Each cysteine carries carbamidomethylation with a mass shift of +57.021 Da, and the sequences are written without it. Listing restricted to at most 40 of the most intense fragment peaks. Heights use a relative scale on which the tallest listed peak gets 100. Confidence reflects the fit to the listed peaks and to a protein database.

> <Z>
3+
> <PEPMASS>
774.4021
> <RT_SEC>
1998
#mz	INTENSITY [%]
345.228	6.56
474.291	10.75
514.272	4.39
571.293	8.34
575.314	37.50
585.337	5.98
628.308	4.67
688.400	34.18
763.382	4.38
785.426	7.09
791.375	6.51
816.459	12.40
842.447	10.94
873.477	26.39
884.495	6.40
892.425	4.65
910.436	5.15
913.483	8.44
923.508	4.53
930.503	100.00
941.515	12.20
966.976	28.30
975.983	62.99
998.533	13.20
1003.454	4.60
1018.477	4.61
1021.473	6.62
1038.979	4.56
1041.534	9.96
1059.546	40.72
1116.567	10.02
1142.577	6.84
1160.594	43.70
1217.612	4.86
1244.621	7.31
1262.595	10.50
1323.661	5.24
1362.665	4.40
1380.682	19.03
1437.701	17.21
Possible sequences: no confident match

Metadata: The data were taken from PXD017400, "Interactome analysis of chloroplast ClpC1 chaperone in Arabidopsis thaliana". Taxon: Arabidopsis thaliana. Proteolytic enzyme: trypsin. Data acquired on Q Exactive.